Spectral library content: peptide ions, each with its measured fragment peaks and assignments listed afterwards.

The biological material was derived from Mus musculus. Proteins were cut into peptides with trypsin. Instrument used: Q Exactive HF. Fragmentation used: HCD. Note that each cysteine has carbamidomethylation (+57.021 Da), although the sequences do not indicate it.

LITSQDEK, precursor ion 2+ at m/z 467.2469
120.080 (31)
127.086 (21)
129.065 (27)
129.102 (190) (y_1-H2O)
130.086 (58) (y_1-NH3)
131.081 (246)
136.075 (40)
141.065 (34)
147.112 (100) (y_1)
155.081 (37)
156.076 (21)
158.092 (41)
159.076 (222)
171.076 (20)
173.128 (295)
175.118 (426)
183.112 (34)
194.026 (21)
199.179 (393) (a_2)
201.122 (113)
212.102 (25)
215.138 (144)
227.174 (61) (b_2)
239.112 (27)
240.097 (36)
240.133 (21)
243.132 (122)
244.091 (22)
254.148 (202)
256.127 (23)
258.144 (45) (y_2-H2O)
265.099 (28)
272.158 (25)
274.186 (41)
276.154 (58) (y_2)
293.093 (39)
300.165 (36)
304.160 (64)
313.646 (22)
339.201 (28)
341.145 (25)
388.207 (22)
391.180 (43) (y_3)
405.207 (223)
432.168 (38)
498.229 (20)
502.212 (23) (y_4-NH3)
515.254 (86)
516.238 (82)
519.240 (27) (y_4)
533.265 (618)
606.271 (68) (y_5)
627.269 (47)
644.297 (179)
645.291 (59)
662.307 (999)
689.309 (29) (y_6-H2O)
707.318 (412) (y_6)
775.391 (438)
820.402 (55) (y_7)
834.387 (38)
844.412 (45)
862.423 (164)
872.405 (40)
Confidence: 99%

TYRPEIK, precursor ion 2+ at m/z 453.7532
120.080 (59)
129.065 (34)
129.102 (879) (y_1-H2O)
130.086 (627) (y_1-NH3)
131.081 (85)
136.075 (131) (immonium Y)
141.065 (76)
147.112 (732) (y_1)
157.133 (67)
158.092 (41)
159.076 (110)
159.112 (72)
175.118 (187)
184.071 (53)
185.164 (70)
187.070 (40)
187.143 (36)
195.122 (83)
197.127 (53)
212.065 (64)
215.138 (47)
223.154 (114)
226.117 (48)
227.101 (56) (internal PE)
229.092 (78)
237.122 (204) (a_2)
244.127 (48)
248.159 (38)
251.149 (68)
258.143 (51)
260.195 (250) (y_2)
261.154 (112)
262.138 (42)
267.107 (36)
288.201 (40)
300.129 (36)
310.161 (41)
324.160 (52) (b_5²⁺)
392.194 (46)
408.186 (36)
421.217 (128) (b_3)
436.206 (38)
471.228 (53)
486.290 (48) (y_4)
493.241 (112)
518.271 (56) (b_4)
587.257 (37)
603.285 (62)
606.326 (48)
619.319 (218) (a_5)
625.367 (36) (y_5-NH3)
642.392 (81) (y_5)
647.312 (999) (b_5)
655.341 (61)
677.362 (42)
719.326 (36)
732.401 (147) (a_6)
748.333 (49)
760.395 (193) (b_6)
777.421 (34)
778.412 (39)
779.403 (36)
795.351 (38)
805.453 (79) (y_6)
Confidence: 99%

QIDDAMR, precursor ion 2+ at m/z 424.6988
120.080 (94)
129.065 (234)
129.102 (356)
130.086 (139)
136.075 (444)
143.081 (79)
143.117 (117)
147.112 (151)
155.117 (80)
158.092 (98) (y_1-NH3)
159.076 (89)
161.091 (264)
161.128 (170)
169.060 (103)
171.076 (157)
173.091 (85)
173.128 (195)
175.118 (529) (y_1)
183.076 (101)
183.112 (259)
189.086 (159)
196.144 (476)
197.128 (785)
200.102 (130)
201.122 (180)
207.112 (189)
214.154 (195) (a_2)
215.138 (281)
225.122 (118) (b_2-NH3)
226.117 (109)
231.060 (87)
232.164 (819)
242.112 (134)
243.130 (121)
243.147 (82)
258.143 (82)
270.107 (92)
288.202 (82)
306.158 (115) (y_2)
323.170 (398)
337.149 (107)
339.165 (139) (b_3-H2O)
341.182 (93)
347.191 (110)
375.232 (87)
377.195 (463) (y_3)
389.249 (316)
415.693 (478) (precursor-H2O²⁺)
442.273 (82)
460.286 (999)
472.252 (84)
472.742 (86)
488.317 (106)
492.221 (312) (y_4)
516.776 (83)
559.353 (232)
589.365 (199)
591.311 (601)
607.248 (899) (y_5)
660.402 (436)
719.404 (100)
747.433 (129)
750.292 (83)
833.446 (158)
Confidence: 99%

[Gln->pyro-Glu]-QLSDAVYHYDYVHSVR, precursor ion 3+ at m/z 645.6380
120.080 (274)
129.065 (126)
129.102 (261)
130.086 (76)
133.060 (134)
136.075 (748) (immonium Y)
141.065 (82)
143.117 (114)
147.112 (146)
157.060 (121)
166.060 (128)
175.071 (84) (internal SD-CO)
175.118 (467) (y_1)
181.107 (127)
185.164 (107)
197.127 (943) (a_2)
200.138 (201)
201.122 (77) (internal LS)
203.065 (295) (internal SD)
209.102 (179)
225.122 (318) (b_2)
235.142 (84)
249.641 (404) (y_4²⁺)
273.133 (246) (internal YH-CO)
274.102 (359) (internal SDA)
281.111 (160)
284.102 (124)
301.128 (645) (internal YH)
312.154 (197) (b_3)
361.218 (428) (y_3)
363.164 (105)
373.170 (78) (internal SDAV)
380.707 (79) (y_6²⁺)
400.196 (134) (internal VYH)
409.170 (240) (b_4-H2O)
416.154 (81) (internal HYD)
427.180 (603) (b_4)
464.191 (84) (internal YHY)
498.218 (320) (b_5)
498.275 (735) (y_4)
503.579 (76)
519.752 (127) (y_8²⁺)
522.779 (374)
530.302 (153)
570.931 (92) (y_14³⁺)
579.217 (131) (internal YHYD)
588.281 (888) (y_9²⁺)
597.345 (220) (y_5)
669.813 (555) (y_10²⁺)
678.286 (90)
719.347 (209) (y_11²⁺)
754.865 (266) (y_12²⁺)
760.409 (308) (y_6)
812.378 (171) (y_13²⁺)
853.888 (79)
855.894 (224) (y_14²⁺)
862.889 (92)
875.434 (499) (y_7)
898.407 (121)
947.499 (141)
1038.497 (999) (y_8)
1044.554 (98)
1175.546 (267) (y_9)
1338.604 (166)
Confidence: 99%